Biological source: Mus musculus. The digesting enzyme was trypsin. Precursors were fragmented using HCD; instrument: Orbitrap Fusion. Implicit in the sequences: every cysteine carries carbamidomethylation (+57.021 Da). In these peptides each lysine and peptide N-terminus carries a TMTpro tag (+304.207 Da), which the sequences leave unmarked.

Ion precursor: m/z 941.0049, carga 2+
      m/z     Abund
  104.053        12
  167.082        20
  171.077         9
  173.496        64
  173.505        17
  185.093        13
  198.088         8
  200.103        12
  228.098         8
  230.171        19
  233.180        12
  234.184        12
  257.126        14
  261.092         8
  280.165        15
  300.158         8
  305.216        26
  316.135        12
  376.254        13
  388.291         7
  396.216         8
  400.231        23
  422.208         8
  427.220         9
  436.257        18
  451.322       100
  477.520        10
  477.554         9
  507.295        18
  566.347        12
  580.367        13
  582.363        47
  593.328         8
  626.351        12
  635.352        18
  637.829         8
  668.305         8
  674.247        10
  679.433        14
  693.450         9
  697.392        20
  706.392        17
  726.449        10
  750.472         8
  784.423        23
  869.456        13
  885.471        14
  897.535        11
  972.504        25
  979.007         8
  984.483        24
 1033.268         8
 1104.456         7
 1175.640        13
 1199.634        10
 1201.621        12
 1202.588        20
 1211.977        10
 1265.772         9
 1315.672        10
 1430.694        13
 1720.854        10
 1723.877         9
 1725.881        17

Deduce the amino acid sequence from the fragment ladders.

Precursor at m/z 941.0049 and 2+, hence neutral mass 1879.995 Da.

Series: y; read from: C-terminus; start: water plus a proton (19.018):
y1 451.322: +432.304 = K(+304.21)
y2 566.347: +115.025 = D
y3 679.433: +113.086 = L/I
y4 750.472: +71.039 = A
y5 897.535: +147.063 = F
y7 1175.640: +278.105 = a gap, perhaps D + Y, or F + M
End of the y ladder to MH+: 705.36 = an unresolved gap

The b ladder begins at 1.007 (a proton) and is read from the N-terminus:
b1 436.257: +435.250 = M with the terminal +304.21
b2 507.295: +71.038 = A
b3 635.352: +128.057 = Q
b4 706.392: +71.040 = A
b5 869.456: +163.064 = Y
b6 984.483: +115.027 = D
b8 1202.588: +218.105 = a gap, perhaps A + F
b9 1315.672: +113.084 = L/I
b10 1430.694: +115.022 = D
Taking water and the last b ion from MH+ leaves 432.30 = K(+304.21)

The matched sequence, MAQAYDFALDK, has a theoretical mass of 1880.000 Da. Caveat: nothing in these steps tells L from I.

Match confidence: 99%
What each peak is:
104.05 → M immonium
300.16 → internal-ALD
305.22 → cleaved tag
436.26 → b1
451.32 → y1
507.30 → b2
566.35 → y2
635.35 → b3
679.43 → y3
706.39 → b4
750.47 → y4
869.46 → b5
897.54 → y5
984.48 → b6
1175.64 → y7
1202.59 → b8
1315.67 → b9
1430.69 → b10